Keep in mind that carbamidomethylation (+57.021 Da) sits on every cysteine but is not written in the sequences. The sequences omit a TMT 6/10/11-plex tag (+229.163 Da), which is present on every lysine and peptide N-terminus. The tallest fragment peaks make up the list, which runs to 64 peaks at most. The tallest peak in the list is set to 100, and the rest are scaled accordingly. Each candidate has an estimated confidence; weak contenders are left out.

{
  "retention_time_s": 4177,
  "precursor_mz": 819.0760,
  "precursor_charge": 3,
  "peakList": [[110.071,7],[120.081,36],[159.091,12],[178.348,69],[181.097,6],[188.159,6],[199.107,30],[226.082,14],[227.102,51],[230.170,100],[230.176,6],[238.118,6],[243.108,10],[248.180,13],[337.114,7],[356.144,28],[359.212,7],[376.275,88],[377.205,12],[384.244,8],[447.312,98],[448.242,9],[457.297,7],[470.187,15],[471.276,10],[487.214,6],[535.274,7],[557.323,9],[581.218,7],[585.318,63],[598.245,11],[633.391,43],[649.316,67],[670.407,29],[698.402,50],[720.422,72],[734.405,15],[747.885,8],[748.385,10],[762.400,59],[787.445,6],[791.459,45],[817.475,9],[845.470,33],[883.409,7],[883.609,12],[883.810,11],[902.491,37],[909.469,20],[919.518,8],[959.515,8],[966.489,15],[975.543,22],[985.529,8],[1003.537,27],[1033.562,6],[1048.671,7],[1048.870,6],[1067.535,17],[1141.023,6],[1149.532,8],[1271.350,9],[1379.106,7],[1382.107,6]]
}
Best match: M[Oxidation]ASNIFGTPEENQASWAK
Probability correct: 90%
Alternative assignments: none in contention
Formula: C102[13C]8H169N25[15N]2O34S
Precursor mass error: -7.9 ppm
Matched intensity: 76%
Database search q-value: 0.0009
Protein match: Jupiter microtubule associated homolog 1 (JPT1, Q9UK76)
Location: 47-64
Organism: Homo sapiens
Stretches of unproven order: P9-E11
Fragment assignments: 120.08 immonium F; 159.09 immonium W; 181.10 int. TP-H2O; 199.11 int. TP; 227.10 int. PE; 230.17 tag ion; 243.11 int. NQ; 356.14 int. PEE; 376.28 y1; 377.21 b1; 384.24 b2-CH4SO; 447.31 y2; 448.24 b2; 470.19 int. PEEN; 471.28 b3-CH4SO; 535.27 b3; 585.32 b4-CH4SO; 598.25 int. PEENQ; 633.39 y3; 649.32 b4; 698.40 b5-CH4SO; 720.42 y4; 734.41 a5; 762.40 b5; 791.46 y5; 845.47 b6-CH4SO; 902.49 y6-NH3; 909.47 b6; 919.52 y6; 966.49 b7; 1003.54 b8-CH4SO; 1033.56 y7; 1067.54 b8

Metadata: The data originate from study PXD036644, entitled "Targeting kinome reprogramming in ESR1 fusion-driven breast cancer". The study's record names Homo sapiens and Mus musculus. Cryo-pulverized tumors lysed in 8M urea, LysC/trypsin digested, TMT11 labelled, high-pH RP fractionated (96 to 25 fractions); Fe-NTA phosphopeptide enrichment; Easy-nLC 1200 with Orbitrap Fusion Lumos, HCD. Sample conditions: material: patient-derived xenograft tumor; clinical group: ER-positive breast cancer; fraction: 05. Proteins were cut into peptides with trypsin. Dissociation method: HCD.